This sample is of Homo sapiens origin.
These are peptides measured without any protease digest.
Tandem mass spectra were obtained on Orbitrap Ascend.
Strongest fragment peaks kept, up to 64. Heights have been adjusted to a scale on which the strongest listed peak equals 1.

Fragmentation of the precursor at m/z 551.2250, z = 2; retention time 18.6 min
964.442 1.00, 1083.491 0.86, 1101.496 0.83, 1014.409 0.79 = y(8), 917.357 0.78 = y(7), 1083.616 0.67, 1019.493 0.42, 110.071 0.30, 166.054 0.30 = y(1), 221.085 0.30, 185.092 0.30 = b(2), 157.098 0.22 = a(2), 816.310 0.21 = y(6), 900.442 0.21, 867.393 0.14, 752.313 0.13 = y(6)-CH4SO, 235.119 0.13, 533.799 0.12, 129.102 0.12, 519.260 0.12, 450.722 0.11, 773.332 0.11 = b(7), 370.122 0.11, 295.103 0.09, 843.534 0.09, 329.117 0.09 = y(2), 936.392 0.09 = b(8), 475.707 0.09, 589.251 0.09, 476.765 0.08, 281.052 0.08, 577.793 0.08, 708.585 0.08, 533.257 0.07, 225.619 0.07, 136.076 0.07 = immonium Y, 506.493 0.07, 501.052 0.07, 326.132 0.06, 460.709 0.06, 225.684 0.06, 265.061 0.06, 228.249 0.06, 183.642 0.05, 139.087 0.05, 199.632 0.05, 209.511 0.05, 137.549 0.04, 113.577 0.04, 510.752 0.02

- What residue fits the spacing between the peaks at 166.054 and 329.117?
  Peak-to-peak difference 163.063; matches tyrosine (Y), residue mass 163.063.

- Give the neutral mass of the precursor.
  In daltons, 1100.435, from (m/z − 1.00728) × 2.

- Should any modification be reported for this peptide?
  Yes (oxidation on M9).

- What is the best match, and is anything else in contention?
  SPTDKEDYM[Oxidation] [confident]

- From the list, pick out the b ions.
  b2, b7 and b8.